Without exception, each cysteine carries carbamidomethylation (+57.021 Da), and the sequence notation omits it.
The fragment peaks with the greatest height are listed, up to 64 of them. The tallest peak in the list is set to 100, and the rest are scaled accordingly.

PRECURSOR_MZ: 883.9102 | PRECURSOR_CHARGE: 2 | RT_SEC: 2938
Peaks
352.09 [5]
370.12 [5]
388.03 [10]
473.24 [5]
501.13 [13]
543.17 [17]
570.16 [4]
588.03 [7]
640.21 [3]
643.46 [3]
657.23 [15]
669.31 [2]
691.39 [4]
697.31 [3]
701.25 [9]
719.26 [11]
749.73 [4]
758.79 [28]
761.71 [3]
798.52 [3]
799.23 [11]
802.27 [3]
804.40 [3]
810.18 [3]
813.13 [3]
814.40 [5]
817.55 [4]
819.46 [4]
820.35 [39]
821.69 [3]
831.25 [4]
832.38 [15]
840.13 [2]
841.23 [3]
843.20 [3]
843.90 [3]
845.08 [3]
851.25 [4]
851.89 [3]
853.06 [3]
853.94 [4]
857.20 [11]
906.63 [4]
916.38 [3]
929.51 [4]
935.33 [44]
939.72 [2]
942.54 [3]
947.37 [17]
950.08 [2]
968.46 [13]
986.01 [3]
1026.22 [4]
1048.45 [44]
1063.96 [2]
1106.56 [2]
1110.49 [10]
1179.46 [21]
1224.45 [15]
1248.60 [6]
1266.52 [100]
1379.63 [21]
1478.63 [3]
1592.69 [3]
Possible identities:
1. YSHISMLDYNPK(fo)DR (0.90)
Modifications: formylation on K12 | Molecular formula: C77H115N21O25S | Mass error: -2.0 ppm | Intensity explained: 75% | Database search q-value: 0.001
Explained peaks:
370.12 b3-H2O+
388.03 b3+
473.24 a4+
501.13 b4+
543.17 y4+
570.16 b5-H2O+
640.21 y5-NH3+
657.23 y5+
691.39 a6+
701.25 b6-H2O+
719.26 b6+
758.79 y12++
804.40 a7+
814.40 b7-H2O+
820.35 y6+
832.38 b7+
935.33 y7+
947.37 b8+
1048.45 y8+
1110.49 b9+
1179.46 y9+
1224.45 b10+
1248.60 y10-H2O+
1266.52 y10+
1379.63 y11+
1592.69 b13+

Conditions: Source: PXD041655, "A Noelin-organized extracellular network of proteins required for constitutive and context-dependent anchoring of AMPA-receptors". Species listed for the study: Mus musculus and Rattus norvegicus. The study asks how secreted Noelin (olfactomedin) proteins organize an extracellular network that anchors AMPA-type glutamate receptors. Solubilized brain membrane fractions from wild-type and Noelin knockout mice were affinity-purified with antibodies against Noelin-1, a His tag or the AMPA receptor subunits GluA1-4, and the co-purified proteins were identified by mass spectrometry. Sample details: method: Orbitrap Elite, nanoLC-MS/MS, CID top-10, positive; genotype: wild type; treatment: affinity purification with anti-His-tag antibody. Digested with trypsin. Fragment ions were generated by CID. Fragments were measured at unit resolution, so match them within 0.5 m/z.